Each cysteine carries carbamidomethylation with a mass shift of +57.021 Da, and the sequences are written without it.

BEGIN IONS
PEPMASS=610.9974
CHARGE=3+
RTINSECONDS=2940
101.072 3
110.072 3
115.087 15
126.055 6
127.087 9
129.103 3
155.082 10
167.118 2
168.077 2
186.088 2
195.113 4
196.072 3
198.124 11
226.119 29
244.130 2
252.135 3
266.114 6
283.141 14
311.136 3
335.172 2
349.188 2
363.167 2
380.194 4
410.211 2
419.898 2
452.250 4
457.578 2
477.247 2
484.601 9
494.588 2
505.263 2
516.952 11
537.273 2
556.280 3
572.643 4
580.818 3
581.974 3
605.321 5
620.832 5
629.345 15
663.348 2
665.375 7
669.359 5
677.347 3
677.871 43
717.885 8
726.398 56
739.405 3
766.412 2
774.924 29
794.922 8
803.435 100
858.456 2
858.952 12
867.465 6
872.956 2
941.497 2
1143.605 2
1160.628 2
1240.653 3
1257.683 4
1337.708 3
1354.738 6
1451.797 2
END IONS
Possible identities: {"PQGPPPPPQGGRPPRPAQ": "90%"}
PTMs: none
Molecular formula: C81H127N27O22
Theoretical neutral mass: 1829.9649 Da
Explained intensity: 84%
Protein match: Basic salivary proline-rich protein 4 (PRB4, P10163)
Location: 287-304
Taxon: Homo sapiens
Observed mass: 1829.970 Da
Order not fixed by the main ion series: P8-R12, P13-Q18
Peak assignments:
y16^2: 803.435
y14^2: 726.398
y13^2: 677.871
y15^2: 774.924
b2: 226.119
y12^2: 629.345
b3: 283.141
y17-NH3^2: 858.952
a2: 198.124
y15^3: 516.952
internal-GP: 155.082
internal-GP-CO: 127.087
y14-NH3^2: 717.885
y16-NH3^2: 794.922
y6: 665.375
b3-NH3: 266.114
y17^2: 867.465
y13: 1354.738
y12-NH3^2: 620.832
precursor-NH3^3: 605.321
y13-NH3^2: 669.359
b4: 380.194
internal-PP: 195.113
y12: 1257.683
internal-GPP: 252.135
y13-NH3: 1337.708
y11^2: 580.818
y12-NH3: 1240.653
imm. Q: 101.072
internal-PP-CO: 167.118
b5: 477.247
y15-NH3^2: 766.412
internal-QG: 186.088
y11: 1160.628
internal-GPPP: 349.188
y14: 1451.797
y11-NH3: 1143.605
b4-NH3: 363.167

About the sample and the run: Source species: Homo sapiens. Conditions of this sample: material: stimulated saliva; extract: LysC and trypsin digest; method: nano-LC C18 reversed phase, Q Exactive HF, top12 DDA HCD. Precursors were fragmented using HCD.